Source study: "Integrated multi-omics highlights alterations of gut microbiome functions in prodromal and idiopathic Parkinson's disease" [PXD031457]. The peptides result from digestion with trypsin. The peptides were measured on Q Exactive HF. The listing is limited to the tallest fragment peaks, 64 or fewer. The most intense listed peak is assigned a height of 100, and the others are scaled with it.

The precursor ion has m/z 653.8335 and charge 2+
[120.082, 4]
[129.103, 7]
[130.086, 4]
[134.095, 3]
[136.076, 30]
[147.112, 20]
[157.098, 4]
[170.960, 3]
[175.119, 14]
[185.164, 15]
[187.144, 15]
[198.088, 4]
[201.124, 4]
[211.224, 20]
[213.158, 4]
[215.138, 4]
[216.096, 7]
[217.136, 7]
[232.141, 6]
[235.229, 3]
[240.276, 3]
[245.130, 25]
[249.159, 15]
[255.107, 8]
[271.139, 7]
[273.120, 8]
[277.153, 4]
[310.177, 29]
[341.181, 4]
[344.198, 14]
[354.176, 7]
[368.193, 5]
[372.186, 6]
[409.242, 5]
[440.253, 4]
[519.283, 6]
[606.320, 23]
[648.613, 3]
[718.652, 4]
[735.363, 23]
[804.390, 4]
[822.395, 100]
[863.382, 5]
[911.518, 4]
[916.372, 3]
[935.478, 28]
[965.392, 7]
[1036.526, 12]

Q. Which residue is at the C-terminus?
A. R, that is, arginine.

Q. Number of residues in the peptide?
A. 13 residues long.

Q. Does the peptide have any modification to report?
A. The answer is no.

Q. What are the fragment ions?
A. 129.103: a2 | 157.098: b2 | 175.119: y1 | 187.144: int(TL-CO) | 198.088: int(NT-H2O) | 201.124: int(LS) | 215.138: int(TL) | 216.096: int(NT) | 255.107: int(GNT-H2O) | 271.139: b3 | 273.120: int(GNT) | 344.198: a4 | 354.176: b4-H2O | 372.186: b4 | 519.283: y5 | 606.320: y6 | 735.363: y7 | 804.390: y8-H2O | 822.395: y8 | 935.478: y9 | 1036.526: y10

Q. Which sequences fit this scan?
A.
  VGNTLSESGTVSR, probability 99%

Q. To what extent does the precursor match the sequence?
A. The computed m/z is 653.8335; the error is therefore 0.0 ppm.

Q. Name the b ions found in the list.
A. b2, b3 and b4.

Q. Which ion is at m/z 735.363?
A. It is y7 at m/z 735.363: the last 7 residues (ESGTVSR), charge 1+.

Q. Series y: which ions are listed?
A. y1, y5, y6, y7, y8, y9 and y10.